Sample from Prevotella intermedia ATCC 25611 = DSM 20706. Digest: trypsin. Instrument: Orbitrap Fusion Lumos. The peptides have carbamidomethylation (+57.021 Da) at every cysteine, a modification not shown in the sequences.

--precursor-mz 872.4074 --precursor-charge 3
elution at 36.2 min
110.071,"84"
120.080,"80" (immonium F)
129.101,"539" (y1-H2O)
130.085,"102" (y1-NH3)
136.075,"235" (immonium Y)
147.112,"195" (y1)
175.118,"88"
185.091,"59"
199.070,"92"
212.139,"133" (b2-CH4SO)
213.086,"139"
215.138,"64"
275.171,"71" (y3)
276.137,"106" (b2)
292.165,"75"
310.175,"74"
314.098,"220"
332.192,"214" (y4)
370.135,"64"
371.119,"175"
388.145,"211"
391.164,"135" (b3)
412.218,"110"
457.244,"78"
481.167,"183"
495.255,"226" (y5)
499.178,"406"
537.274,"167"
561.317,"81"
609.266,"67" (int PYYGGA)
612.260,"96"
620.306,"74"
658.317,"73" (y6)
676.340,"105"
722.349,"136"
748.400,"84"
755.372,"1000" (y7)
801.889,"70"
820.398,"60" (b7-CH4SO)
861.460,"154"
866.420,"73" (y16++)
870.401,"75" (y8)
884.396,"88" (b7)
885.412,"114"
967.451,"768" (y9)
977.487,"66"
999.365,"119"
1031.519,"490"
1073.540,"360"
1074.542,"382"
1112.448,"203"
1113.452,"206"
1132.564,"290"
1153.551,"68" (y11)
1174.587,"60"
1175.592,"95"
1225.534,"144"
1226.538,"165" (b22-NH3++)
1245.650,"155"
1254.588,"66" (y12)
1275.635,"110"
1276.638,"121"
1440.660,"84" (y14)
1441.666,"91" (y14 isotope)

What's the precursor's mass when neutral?
By the relation M = (m/z − 1.00728) × 3, M is 2614.200 Da.

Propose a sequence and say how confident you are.
1. M[Oxidation]KDFFAQYKGETSVPDPYYGGAK | firm
Probable co-eluting peptide: ASEENEHSDIIITTPDGKDILCR, charge 3, m/z 871.75; its peaks: 175.118 (y1), 561.317 (y4), 676.340 (y5), 861.460 (y7), 999.365 (b9), 1073.540 (y9), 1112.448 (b10), 1174.587 (y10), 1225.534 (b11), 1275.635 (y11)